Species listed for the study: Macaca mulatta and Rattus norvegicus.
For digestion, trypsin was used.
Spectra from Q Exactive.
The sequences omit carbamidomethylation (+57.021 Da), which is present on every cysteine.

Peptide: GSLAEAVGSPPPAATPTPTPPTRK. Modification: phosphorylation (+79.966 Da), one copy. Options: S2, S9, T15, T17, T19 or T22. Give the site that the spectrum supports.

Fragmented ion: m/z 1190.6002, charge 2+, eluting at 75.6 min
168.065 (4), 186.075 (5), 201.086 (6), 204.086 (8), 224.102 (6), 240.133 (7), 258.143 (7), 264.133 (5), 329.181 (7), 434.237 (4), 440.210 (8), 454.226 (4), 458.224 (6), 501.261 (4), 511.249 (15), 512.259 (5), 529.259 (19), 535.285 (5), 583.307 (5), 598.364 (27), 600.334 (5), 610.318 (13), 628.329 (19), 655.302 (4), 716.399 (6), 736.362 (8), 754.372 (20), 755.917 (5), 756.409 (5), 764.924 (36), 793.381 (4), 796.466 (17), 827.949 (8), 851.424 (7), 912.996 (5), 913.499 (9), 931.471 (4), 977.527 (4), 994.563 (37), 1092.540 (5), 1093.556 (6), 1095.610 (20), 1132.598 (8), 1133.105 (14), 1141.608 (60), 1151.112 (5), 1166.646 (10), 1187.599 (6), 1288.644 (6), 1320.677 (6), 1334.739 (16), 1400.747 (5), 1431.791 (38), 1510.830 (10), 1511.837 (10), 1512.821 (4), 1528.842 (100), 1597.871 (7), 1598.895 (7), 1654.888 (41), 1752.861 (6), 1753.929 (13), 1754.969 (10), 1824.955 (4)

The position is S9, as in GSLAEAVGS[Phospho]PPPAATPTPTPPTRK. y15++ at 764.924, y14 at 1431.791 and y15 at 1528.842: consistent with S9, not with T15. The fragment evidence, b3 at 258.143, b6 at 529.259 and b7 at 628.329, agrees with S9 but not with S2. y9 at 994.563, y14 at 1431.791 and y15 at 1528.842: consistent with S9, not with T17.

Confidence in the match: confident, 99%
Fragment assignments: 598.364 = y5, 796.466 = y7, 994.563 = y9, 1095.610 = y10, 1166.646 = y11, 1334.739 = y13, 1431.791 = y14, 716.399 = y14++, 1528.842 = y15, 764.924 = y15++, 1752.861 = y17, 258.143 = b3, 329.181 = b4, 458.224 = b5, 529.259 = b6, 628.329 = b7, 1510.830 = y15-H2O, 755.917 = y15-H2O++, 756.409 = y15-NH3++, 1597.871 = y16-H3PO4, 1654.888 = y17-H3PO4, 827.949 = y17-H3PO4++, 912.996 = y19-H3PO4++, 240.133 = b3-H2O, 440.210 = b5-H2O, 511.249 = b6-H2O, 610.318 = b7-H2O, 754.372 = b9-H3PO4, 851.424 = b10-H3PO4, 1187.599 = b14-H3PO4, 1288.644 = b15-H3PO4, 501.261 = a6, 600.334 = a7, 1141.608 = parent-H3PO4++, 201.086 = int. AE, 434.237 = int. PPPAA, 535.285 = int. PPPAAT, 913.499 = y19-H3PO4++ 13C, 1511.837 = y15-H2O 13C